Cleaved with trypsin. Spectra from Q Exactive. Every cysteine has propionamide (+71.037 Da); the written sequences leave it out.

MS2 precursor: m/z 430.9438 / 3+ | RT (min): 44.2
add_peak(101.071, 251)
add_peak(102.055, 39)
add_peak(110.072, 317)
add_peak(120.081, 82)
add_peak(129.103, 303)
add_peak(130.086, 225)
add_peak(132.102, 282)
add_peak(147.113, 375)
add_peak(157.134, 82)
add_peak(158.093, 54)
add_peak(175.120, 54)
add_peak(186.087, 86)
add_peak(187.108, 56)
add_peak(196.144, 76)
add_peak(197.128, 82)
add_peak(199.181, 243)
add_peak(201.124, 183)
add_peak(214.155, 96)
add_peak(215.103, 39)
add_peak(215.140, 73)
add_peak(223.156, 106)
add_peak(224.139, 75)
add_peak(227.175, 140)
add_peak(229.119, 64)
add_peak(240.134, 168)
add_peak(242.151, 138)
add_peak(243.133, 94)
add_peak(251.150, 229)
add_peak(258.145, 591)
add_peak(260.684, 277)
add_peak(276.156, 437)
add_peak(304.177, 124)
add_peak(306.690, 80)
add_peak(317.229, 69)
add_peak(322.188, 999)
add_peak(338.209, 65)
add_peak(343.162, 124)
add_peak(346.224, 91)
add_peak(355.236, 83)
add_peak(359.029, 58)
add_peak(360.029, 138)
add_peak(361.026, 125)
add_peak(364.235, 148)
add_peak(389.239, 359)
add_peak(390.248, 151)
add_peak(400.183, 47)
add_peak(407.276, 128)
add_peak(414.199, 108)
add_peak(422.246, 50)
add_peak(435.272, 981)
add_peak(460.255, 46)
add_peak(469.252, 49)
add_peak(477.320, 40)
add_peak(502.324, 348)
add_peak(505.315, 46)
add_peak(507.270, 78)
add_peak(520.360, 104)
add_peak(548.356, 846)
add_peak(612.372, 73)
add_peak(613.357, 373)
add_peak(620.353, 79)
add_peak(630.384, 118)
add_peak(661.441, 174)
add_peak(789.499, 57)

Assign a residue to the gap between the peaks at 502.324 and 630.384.
A difference of 128.060 is observed; it matches glutamine (Q), residue mass 128.059.

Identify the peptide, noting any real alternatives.
AIHILIQLIEK - 0.99

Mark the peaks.
| m/z | ion |
|---|---|
| 101.071 | immonium Q |
| 102.055 | immonium E |
| 110.072 | immonium H |
| 129.103 | y1-H2O |
| 130.086 | y1-NH3 |
| 147.113 | y1 |
| 157.134 | a2 |
| 199.181 | IL-CO internal |
| 214.155 | IQ-CO internal |
| 215.140 | IE-CO internal |
| 223.156 | IH-CO internal |
| 227.175 | IL internal |
| 242.151 | IQ internal |
| 243.133 | IE internal |
| 251.150 | IH internal |
| 258.145 | y2-H2O |
| 276.156 | y2 |
| 304.177 | b3-H2O |
| 306.690 | y5-H2O 2+ |
| 322.188 | b3 |
| 355.236 | LIQ internal |
| 364.235 | IHI internal |
| 389.239 | y3 |
| 407.276 | a4 |
| 435.272 | b4 |
| 477.320 | IHIL internal |
| 502.324 | y4 |
| 520.360 | a5 |
| 548.356 | b5 |
| 612.372 | y5-H2O |
| 613.357 | y5-NH3 |
| 630.384 | y5 |
| 661.441 | b6 |
| 789.499 | b7 |

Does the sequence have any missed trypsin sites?
None were missed.

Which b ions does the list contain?
b3, b4, b5, b6 and b7.

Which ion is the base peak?
What appears at m/z 322.188 is b3, namely the first 3 residues (AIH), charge 1+.

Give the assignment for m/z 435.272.
For m/z 435.272, the assignment is b4: the first 4 residues (AIHI), charge 1+.